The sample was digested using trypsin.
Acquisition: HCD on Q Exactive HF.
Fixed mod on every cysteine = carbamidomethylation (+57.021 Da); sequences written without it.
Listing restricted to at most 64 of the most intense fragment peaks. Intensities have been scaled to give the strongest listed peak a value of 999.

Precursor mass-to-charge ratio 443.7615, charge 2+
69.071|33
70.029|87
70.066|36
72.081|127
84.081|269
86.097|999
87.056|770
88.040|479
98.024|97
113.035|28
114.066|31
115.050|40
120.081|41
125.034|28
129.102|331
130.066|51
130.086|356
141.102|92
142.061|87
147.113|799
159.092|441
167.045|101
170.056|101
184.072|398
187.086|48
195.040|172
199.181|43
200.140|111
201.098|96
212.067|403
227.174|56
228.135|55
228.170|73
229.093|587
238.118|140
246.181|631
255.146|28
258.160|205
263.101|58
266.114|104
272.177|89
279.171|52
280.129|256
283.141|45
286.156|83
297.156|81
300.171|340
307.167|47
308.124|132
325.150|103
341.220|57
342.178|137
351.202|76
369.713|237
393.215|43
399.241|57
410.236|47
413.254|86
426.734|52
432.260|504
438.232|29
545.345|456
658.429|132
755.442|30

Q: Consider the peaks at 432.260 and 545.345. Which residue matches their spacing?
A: A difference of 113.085 is observed; it matches leucine or isoleucine (L/I), residue mass 113.084.

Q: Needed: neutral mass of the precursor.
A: The value is 885.508 Da, the product of (m/z − 1.00728) and 2.

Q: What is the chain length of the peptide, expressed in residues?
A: 7 amino acid residues.

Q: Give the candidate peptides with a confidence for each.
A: NNILWVK - 99%

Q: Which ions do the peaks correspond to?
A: {"72.081": "imm V", "84.081": "imm K-NH3", "86.097": "imm L/I", "87.056": "a1", "129.102": "y1-H2O", "130.086": "y1-NH3", "147.113": "y1", "159.092": "imm W", "199.181": "internal IL-CO", "200.140": "internal NI-CO", "201.098": "a2", "212.067": "b2-NH3", "227.174": "internal IL", "228.135": "internal NI", "228.170": "y2-H2O", "229.093": "b2", "246.181": "y2", "258.160": "internal WV-CO", "272.177": "internal LW-CO", "286.156": "internal WV", "300.171": "internal LW", "325.150": "b3-NH3", "341.220": "internal NIL", "342.178": "b3", "399.241": "internal LWV", "413.254": "internal ILW", "432.260": "y3", "438.232": "b4-NH3", "545.345": "y4", "658.429": "y5", "755.442": "y6-NH3"}

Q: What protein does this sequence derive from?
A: Titin (A0A480SN35), residues 17158 to 17164 (shared; other genes: 19).

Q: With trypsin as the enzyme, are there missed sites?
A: No missed cleavages.

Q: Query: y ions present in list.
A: y1, y2, y3, y4 and y5.